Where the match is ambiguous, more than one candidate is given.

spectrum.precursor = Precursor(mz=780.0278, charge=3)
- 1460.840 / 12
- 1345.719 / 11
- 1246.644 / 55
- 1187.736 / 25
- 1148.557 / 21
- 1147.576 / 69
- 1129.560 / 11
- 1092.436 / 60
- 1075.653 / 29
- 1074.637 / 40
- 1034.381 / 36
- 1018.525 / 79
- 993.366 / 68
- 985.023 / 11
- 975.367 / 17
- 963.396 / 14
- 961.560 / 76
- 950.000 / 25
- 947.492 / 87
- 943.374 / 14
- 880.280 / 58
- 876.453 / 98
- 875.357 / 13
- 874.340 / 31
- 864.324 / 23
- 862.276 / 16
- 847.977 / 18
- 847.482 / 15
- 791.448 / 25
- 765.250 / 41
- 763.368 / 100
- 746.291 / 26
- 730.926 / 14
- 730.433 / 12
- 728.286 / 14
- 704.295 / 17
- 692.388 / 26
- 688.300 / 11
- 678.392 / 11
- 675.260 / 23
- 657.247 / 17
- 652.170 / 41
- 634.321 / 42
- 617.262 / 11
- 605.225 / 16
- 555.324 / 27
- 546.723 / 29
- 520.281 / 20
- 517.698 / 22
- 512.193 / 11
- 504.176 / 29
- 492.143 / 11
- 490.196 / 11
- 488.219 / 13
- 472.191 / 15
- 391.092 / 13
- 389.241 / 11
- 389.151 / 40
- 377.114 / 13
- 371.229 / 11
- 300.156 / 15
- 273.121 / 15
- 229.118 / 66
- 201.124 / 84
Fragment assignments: 763.368 (y6) | 876.453 (y7) | 947.492 (y8) | 201.124 (a2) | 1018.525 (y9) | 1147.576 (y10) | 993.366 (b8) | 229.118 (b2) | 1092.436 (b9) | 880.280 (b7) | 1246.644 (y11) | 634.321 (y5) | 765.250 (b6) | 389.151 (b3) | 504.176 (internal DC[+57.0215]DL) | 520.281 (y4) | 975.367 (b8-H2O) | 605.225 (b5) | 862.276 (b7-H2O) | 472.191 (b4-H2O) | 300.156 (internal VEA) | 377.114 (internal C[+57.0215]TD) | 391.092 (internal DC[+57.0215]D) | 488.219 (internal C[+57.0215]DLV) | 1129.560 (y10-H2O) | 371.229 (y3-H2O) | 1345.719 (y12) | 492.143 (internal TDC[+57.0215]D) | 490.196 (b4) | 389.241 (y3)
Candidate: DIC[+57.0215]TDC[+57.0215]DLVVEAAIENMEIK (confident, 99%)
Formula: C96H160N24O37S3 | Monoisotopic mass: 2337.0538 Da | Error: +3.3 ppm | Share of listed intensity explained: 61% | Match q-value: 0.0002 | Protein: 3-hydroxybutyryl-CoA dehydrogenase (ANACAC_00254, B0M9N2) | Species: Anaerostipes caccae

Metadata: Species in the dataset: Anaerostipes caccae and Pseudoramibacter alactolyticus. Recorded for this sample: material: cells; time: mid-exponential phase. The proteins underwent trypsin digestion. Acquisition: HCD on Q Exactive.